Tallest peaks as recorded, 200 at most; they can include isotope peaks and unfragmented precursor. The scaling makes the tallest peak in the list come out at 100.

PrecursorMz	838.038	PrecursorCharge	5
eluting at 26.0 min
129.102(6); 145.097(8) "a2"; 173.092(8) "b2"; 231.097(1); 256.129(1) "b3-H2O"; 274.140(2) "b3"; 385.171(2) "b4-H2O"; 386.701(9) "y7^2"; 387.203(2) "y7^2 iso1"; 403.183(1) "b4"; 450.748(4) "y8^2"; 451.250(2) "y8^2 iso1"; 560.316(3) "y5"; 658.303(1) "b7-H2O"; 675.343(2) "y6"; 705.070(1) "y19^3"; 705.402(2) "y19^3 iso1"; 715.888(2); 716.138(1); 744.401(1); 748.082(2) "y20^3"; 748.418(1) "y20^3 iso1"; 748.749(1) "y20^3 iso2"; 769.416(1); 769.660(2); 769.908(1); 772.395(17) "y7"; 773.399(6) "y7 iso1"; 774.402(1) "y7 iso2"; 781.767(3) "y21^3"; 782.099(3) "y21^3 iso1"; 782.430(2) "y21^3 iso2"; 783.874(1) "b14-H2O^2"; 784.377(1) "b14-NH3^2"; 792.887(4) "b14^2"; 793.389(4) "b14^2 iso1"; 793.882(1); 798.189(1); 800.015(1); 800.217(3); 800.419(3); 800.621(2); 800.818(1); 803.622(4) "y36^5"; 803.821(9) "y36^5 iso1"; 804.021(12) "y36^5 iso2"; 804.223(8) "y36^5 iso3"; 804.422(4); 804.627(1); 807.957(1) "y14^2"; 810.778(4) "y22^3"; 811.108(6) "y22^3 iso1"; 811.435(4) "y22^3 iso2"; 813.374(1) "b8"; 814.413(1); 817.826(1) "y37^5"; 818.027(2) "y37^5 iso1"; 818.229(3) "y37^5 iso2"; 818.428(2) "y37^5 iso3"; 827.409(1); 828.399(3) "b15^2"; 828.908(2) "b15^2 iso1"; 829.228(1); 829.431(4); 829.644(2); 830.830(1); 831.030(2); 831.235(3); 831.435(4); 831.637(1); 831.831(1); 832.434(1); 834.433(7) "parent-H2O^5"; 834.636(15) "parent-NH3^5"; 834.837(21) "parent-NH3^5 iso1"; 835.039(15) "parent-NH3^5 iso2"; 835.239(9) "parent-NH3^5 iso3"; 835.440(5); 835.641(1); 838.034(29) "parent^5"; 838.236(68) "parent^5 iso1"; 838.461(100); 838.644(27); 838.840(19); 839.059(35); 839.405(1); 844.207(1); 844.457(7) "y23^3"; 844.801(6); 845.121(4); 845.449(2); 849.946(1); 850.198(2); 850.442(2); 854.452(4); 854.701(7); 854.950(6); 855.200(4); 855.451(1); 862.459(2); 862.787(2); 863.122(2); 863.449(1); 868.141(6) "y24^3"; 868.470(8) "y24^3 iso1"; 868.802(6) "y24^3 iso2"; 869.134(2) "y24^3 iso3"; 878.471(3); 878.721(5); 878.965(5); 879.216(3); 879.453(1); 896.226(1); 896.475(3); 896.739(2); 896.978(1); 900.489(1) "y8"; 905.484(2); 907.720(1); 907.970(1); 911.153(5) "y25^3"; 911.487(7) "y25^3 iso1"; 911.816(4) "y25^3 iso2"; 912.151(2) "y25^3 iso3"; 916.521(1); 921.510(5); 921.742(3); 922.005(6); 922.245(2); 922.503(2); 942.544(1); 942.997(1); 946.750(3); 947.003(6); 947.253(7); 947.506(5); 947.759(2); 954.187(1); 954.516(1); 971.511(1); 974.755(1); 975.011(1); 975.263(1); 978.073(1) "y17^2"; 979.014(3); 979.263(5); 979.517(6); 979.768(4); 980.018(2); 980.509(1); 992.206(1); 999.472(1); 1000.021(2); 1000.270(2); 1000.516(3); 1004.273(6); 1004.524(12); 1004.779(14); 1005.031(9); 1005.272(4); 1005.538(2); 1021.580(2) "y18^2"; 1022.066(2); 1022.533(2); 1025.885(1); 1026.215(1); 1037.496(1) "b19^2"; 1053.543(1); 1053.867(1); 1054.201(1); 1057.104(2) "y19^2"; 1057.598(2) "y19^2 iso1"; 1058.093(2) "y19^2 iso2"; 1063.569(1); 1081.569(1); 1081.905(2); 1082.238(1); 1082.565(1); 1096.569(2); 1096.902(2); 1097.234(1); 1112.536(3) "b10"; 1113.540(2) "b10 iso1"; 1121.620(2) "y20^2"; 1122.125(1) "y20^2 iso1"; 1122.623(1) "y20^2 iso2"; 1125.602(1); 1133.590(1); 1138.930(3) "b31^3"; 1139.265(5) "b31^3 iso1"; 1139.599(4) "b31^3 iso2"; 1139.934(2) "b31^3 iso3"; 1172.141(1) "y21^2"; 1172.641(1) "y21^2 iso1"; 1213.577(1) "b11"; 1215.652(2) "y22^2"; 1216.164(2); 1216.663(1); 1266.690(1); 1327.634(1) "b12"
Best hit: TATETTAHWITNKEATSTEASINIARPYVKKPDTVANR
Probability: 99%
Modifications: none
Monoisotopic mass: 4185.1454 Da
Share of listed intensity explained: 46%
Cleavages seen: 22 of 37
Source protein: Peptidase M16 domain protein (Amuc_0576, B2UPD6)
Measured neutral mass: 4185.154 Da
Stretches of unproven order: T5-H8, W9-I10, I22-I24, A25-K30, T34-R38

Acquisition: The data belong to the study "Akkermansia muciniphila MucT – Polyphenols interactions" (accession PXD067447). The sample derives from Akkermansia muciniphila ATCC BAA-835. Proteins were cut into peptides with trypsin. For these measurements the instrument was Orbitrap Exploris 480 and fragmentation was done by HCD.